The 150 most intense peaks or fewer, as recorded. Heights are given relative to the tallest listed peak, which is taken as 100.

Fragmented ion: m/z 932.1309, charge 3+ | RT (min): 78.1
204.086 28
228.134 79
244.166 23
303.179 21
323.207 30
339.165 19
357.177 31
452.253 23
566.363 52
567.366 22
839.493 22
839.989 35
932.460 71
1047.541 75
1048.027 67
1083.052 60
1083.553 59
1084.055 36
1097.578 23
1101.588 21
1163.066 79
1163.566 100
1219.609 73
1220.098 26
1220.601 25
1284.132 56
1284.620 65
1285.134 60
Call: VQELC[Carbamidomethyl]AGALQLLGYRPVYSEDEQR (90%)
Monoisotopic mass: 2793.3756 Da
Cleavages seen: 6 of 23
Protein: Carbohydrate sulfotransferase 6 (CHST6, Q9GZX3)
Organism: Homo sapiens
Precursor neutral mass: 2793.371 Da
Order taken from the database: V1-Q2, G7-E22, Q23-R24
Fragment matches:
- y2, 303.18
- y18 2+, 1047.54
- y19 2+, 1083.05
- y20 2+, 1163.07
- y21 2+, 1219.61
- y22 2+, 1284.13
- b2, 228.13
- b3, 357.18
- b3-H2O, 339.17
- b4-H2O, 452.25
- y19 2+ isotope, 1083.55
- y19 2+ 2nd isotope, 1084.06
- y20 2+ isotope, 1163.57

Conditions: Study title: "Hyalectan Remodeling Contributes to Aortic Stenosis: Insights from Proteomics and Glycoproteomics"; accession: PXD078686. Sample from Homo sapiens. Recorded for this sample: material: aortic valve leaflet; extract: 4 M guanidine hydrochloride extract (core matrisome), deglycosylated. Proteolysis: trypsin. MS instrument: Q Exactive HF | fragmentation: HCD.